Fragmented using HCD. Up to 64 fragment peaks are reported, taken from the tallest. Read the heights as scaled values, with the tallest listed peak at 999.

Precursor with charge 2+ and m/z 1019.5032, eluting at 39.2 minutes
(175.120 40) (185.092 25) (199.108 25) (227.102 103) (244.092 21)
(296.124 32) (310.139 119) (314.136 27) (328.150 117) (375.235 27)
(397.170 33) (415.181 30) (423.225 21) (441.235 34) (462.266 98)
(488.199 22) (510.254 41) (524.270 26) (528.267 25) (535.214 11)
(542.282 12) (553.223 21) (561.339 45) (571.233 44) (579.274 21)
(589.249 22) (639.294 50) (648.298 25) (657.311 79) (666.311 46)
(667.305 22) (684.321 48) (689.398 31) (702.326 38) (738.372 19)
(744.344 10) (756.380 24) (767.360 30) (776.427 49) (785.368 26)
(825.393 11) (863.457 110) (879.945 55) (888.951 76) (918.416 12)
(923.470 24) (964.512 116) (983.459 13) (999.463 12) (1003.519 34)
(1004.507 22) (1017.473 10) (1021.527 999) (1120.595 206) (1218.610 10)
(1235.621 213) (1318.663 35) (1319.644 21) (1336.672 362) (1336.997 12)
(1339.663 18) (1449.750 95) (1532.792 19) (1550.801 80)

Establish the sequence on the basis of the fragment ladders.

The precursor ion at m/z 1019.5032 carries charge 2+, so its neutral mass is 2036.992 Da.

The y series goes from the C-terminus, and its starting value is water plus a proton (19.018):
y1 175.120: +156.102 = R
y3 375.235: +200.115 = a mass that would fit L/I + S, or T + V
y4 462.266: +87.031 = S
y5 561.339: +99.073 = V
y6 689.398: +128.059 = Q
y7 776.427: +87.029 = S
y8 863.457: +87.030 = S
y9 964.512: +101.055 = T
y10 1021.527: +57.015 = G
y11 1120.595: +99.068 = V
y12 1235.621: +115.026 = D
y13 1336.672: +101.051 = T
y14 1449.750: +113.078 = L/I
y15 1550.801: +101.051 = T
Step from the final y ion to the whole peptide (MH+): 487.20 = residues left unassigned

Reading from the N-terminal end, the b series starts at a proton (1.007):
b ion 488.199: +487.192 = residues left unassigned
b ion 589.249: +101.050 = T
b ion 702.326: +113.077 = L/I
b ion 1017.473: +315.147 = residues left unassigned

That gives [487.192]TLTDVGTSSQVS[200.115]R; these steps do not settle the rest. Each L may be isoleucine.

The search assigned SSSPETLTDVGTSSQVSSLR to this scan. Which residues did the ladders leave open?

SSSPE accounts for the 487.192 gap (calc. 487.191).
SL accounts for the 200.115 gap (calc. 200.116).
Its calculated mass is 2036.986 Da, and the precursor gives 2036.992.

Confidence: 99%
Annotated peaks:
  175.12 y1
  375.24 y3
  462.27 y4
  561.34 y5
  689.40 y6
  776.43 y7
  863.46 y8
  964.51 y9
  1021.53 y10
  1120.60 y11
  1235.62 y12
  1336.67 y13
  1449.75 y14
  1550.80 y15
  888.95 y17^2+
  488.20 b5
  589.25 b6
  702.33 b7
  1017.47 b10
  1003.52 y10-H2O
  1004.51 y10-NH3
  1318.66 y13-H2O
  1319.64 y13-NH3
  1532.79 y15-H2O
  879.95 y17-H2O^2+
  923.47 y18-H2O^2+
  244.09 b3-H2O
  571.23 b6-H2O
  684.32 b7-H2O
  785.37 b8-H2O
  999.46 b10-H2O
  185.09 internal SP
  199.11 internal PE-CO
  227.10 internal PE
  296.12 internal SPE-H2O
  310.14 internal PET-H2O
  314.14 internal SPE
  328.15 internal PET
  415.18 internal SPET
  441.24 internal PETL
  542.28 internal PETLT
  657.31 internal PETLTD